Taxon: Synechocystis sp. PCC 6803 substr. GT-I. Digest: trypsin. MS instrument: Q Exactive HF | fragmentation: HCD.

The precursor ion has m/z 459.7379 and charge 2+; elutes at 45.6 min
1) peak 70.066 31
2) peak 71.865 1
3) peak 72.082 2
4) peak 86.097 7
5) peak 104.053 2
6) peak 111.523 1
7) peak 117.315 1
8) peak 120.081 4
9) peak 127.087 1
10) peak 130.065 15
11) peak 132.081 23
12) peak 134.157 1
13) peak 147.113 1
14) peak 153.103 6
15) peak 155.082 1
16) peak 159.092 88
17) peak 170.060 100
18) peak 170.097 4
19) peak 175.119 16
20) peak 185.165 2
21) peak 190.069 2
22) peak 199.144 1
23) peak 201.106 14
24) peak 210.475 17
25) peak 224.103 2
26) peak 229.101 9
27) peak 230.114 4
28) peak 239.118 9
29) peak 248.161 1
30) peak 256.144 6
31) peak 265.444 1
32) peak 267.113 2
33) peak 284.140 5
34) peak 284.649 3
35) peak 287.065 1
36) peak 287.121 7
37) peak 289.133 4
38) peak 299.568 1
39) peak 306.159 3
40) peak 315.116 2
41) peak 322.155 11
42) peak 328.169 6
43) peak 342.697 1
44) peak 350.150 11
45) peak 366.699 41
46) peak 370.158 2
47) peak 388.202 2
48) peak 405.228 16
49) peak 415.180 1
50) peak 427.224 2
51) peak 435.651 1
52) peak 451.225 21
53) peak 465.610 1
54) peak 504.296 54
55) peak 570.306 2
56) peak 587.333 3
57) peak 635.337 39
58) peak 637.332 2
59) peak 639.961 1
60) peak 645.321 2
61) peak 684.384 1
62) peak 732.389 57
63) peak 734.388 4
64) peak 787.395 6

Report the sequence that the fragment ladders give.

Precursor: m/z 459.7379; charge: 2+; neutral mass: 917.461 Da.

Reading from the C-terminal end, the y series starts at water plus a proton (19.018):
y1 175.119: +156.101 = R
y2 306.159: +131.040 = M
y3 405.228: +99.069 = V
y4 504.296: +99.068 = V
y5 635.337: +131.041 = M
y6 732.389: +97.052 = P
Between the last y ion and the whole peptide (MH+): 186.08 = W

From the N-terminus, the b series, with one proton (1.007) as its origin:
b2 284.140: +283.133 = a gap (could be P + W, in either order)
b3 415.180: +131.040 = M

The peptide in the match is WPMVVMR, at 917.462 Da by calculation.

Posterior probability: 0.99
Fragment ions:
175.119,y1
306.159,y2
405.228,y3
504.296,y4
635.337,y5
732.389,y6
366.699,y6^2+
284.140,b2
415.180,b3
289.133,y2-17
388.202,y3-17
256.144,a2
451.225,prec-17^2+
199.144,internal VV
201.106,internal PM-28
229.101,internal PM
328.169,internal PMV
70.066,immonium P
72.082,immonium V
104.053,immonium M
159.092,immonium W